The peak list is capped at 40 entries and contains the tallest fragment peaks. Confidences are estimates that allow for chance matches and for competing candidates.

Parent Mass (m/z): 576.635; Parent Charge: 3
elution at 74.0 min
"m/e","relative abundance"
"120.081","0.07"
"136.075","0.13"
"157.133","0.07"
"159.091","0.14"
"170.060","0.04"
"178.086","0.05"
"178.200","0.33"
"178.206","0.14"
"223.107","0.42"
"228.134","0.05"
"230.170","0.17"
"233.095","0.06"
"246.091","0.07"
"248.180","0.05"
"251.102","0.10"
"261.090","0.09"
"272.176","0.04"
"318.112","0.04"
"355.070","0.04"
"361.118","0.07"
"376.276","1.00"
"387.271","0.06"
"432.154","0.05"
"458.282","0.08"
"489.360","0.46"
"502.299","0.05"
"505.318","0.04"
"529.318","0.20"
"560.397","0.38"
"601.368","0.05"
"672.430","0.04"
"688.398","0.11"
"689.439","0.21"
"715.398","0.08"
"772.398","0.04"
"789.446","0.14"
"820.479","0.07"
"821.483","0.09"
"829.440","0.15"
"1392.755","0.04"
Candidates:
1) SYLNMDAIMEAIK[+229.1629] [99%]
PTMs: a TMT 6/10/11-plex tag on K13
Molecular formula: C73[13C]4H127N16[15N]O23S2
Intensity explained: 63%
Cleavages seen: 6 of 12
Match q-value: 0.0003
Species: Mus musculus
Precursor neutral mass: 1726.883 Da
Stretches of unproven order: S1-Y2, L3-I8
Explained peaks:
mz,ion
376.28,y(1)
489.36,y(2)
560.40,y(3)
689.44,y(4)
820.48,y(5)
251.10,b(2)
458.28,y(6)-H2O²⁺
233.10,b(2)-H2O
223.11,a(2)
228.13,internal LN
246.09,internal NM
261.09,internal ME
318.11,internal MDA
361.12,internal NMD
432.15,internal NMDA
136.08,imm(Y)
230.17,intact tag

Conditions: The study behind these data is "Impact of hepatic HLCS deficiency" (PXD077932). The sample was prepared from Mus musculus. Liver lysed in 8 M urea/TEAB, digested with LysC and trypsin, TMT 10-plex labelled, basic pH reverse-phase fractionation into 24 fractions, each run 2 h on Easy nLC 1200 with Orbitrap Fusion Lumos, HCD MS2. Experimental condition: run type: fraction series; material: liver; genotype: Hlcs floxed; time: 24 h fasted; tmt mix: eGFP-injected control and iCre-injected Hlcs liver knockout; fraction: 5. The enzyme used for digestion was trypsin. MS instrument: Orbitrap Fusion Lumos | fragmentation: HCD.